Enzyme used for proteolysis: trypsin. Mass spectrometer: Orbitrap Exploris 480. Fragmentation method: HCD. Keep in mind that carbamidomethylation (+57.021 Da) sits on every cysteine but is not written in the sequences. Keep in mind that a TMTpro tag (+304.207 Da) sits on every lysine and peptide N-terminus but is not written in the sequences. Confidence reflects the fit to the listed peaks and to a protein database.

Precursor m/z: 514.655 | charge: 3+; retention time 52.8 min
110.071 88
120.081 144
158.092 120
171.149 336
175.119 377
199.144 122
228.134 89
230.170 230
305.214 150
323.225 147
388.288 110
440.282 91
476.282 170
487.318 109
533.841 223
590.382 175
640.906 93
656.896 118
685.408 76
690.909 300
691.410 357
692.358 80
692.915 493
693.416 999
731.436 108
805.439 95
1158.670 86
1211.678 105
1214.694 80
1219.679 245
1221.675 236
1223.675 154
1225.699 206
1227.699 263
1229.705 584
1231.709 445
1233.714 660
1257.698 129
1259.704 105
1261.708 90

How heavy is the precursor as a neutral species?
A neutral mass of 1540.943 Da follows from (m/z − 1.00728) × 3.

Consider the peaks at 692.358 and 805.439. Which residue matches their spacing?
Observed difference: 113.081. Matching residue: leucine or isoleucine (L/I). Residue mass: 113.084.

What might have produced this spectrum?
KLSELTSR, secure

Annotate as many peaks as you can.
158.09 y1-NH3, 175.12 y1, 305.21 whole tag, 476.28 y4, 533.84 b4(2+), 590.38 b5(2+), 640.91 b6(2+), 692.36 y6, 805.44 y7

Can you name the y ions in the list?
y1, y4, y6 and y7.